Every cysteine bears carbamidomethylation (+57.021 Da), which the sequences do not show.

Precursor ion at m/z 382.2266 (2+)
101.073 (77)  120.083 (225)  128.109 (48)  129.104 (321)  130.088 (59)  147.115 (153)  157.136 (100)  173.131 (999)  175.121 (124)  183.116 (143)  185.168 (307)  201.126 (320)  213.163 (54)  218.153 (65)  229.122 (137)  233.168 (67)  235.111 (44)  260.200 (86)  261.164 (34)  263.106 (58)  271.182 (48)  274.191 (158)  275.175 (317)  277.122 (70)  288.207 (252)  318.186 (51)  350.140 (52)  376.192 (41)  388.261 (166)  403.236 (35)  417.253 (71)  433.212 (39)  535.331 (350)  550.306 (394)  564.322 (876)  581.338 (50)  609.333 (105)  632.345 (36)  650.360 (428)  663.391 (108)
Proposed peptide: LDFIGAK (confidence 99%)
Modified residues: none | Chemical formula: C36H58N8O10 | Bonds covered: 6 of 6 | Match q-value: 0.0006
Annotated peaks: y1 147.115; y2 218.153; y3 275.175; y4 388.261; y5 535.331; y6 650.360; b2 229.122; b3 376.192; y1-H2O 129.104; y1-NH3 130.088; y6-H2O 632.345; a2 201.126; int. FIG 318.186; int. DFIG 433.212; imm. F 120.083

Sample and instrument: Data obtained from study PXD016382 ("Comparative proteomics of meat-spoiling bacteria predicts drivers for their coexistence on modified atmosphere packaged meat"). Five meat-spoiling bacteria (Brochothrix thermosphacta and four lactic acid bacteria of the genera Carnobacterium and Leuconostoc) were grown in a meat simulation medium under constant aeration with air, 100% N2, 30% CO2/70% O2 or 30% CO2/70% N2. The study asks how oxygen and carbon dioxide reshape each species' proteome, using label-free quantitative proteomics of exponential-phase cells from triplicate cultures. Conditions of this sample: material: bacterial cells; medium: meat simulation medium; time: exponential growth phase. The proteins underwent trypsin digestion. Spectra from Q Exactive HF-X, fragmentation method HCD.